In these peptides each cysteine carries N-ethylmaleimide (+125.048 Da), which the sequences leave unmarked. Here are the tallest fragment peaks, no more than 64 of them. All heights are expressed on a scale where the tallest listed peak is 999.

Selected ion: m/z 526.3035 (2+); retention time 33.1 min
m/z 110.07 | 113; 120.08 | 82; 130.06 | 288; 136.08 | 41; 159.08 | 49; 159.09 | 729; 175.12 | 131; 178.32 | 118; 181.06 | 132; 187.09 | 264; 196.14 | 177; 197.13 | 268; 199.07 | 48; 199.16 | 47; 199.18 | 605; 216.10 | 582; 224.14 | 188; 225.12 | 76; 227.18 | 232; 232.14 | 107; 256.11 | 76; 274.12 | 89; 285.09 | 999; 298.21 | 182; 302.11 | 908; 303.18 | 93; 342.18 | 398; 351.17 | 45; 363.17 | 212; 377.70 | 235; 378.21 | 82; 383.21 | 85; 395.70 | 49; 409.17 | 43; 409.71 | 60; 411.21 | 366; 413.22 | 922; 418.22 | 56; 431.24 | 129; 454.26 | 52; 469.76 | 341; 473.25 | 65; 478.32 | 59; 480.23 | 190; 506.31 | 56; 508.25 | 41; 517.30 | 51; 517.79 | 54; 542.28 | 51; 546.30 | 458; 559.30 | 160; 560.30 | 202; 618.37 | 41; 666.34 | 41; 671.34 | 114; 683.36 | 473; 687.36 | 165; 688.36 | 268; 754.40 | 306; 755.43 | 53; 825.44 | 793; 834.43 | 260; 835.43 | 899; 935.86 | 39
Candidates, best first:
  LIAAHGNSLR | 99%
Elemental formula: C45H78N16O13
Theoretical neutral mass: 1050.5934 Da
Matched intensity: 37%
Bond coverage: 6 of 9
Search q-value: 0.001
Specificity: one end was not made by the enzyme
Order taken from the database: G6-L9
Assignments: H immonium = 110.07; y1 = 175.12; a2 = 199.18; b2 = 227.18; b3 = 298.21; y6(2+) = 342.18; y7(2+) = 377.70; y8(2+) = 413.22; y9(2+) = 469.76; a5 = 478.32; b5 = 506.31; p-H2O(2+) = 517.30; p-NH3(2+) = 517.79; y5 = 546.30; y6-NH3 = 666.34; y6 = 683.36; y7 = 754.40; y8 = 825.44

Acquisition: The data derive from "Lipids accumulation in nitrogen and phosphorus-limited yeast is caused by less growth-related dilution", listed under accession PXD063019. Organisms in this study: Yarrowia lipolytica and Rhodotorula toruloides. Recorded for this sample: strain: IFO0880; material: cells; method: label-free data-dependent acquisition, Orbitrap Fusion Lumos. Digested with trypsin. The experiment used HCD for fragmentation.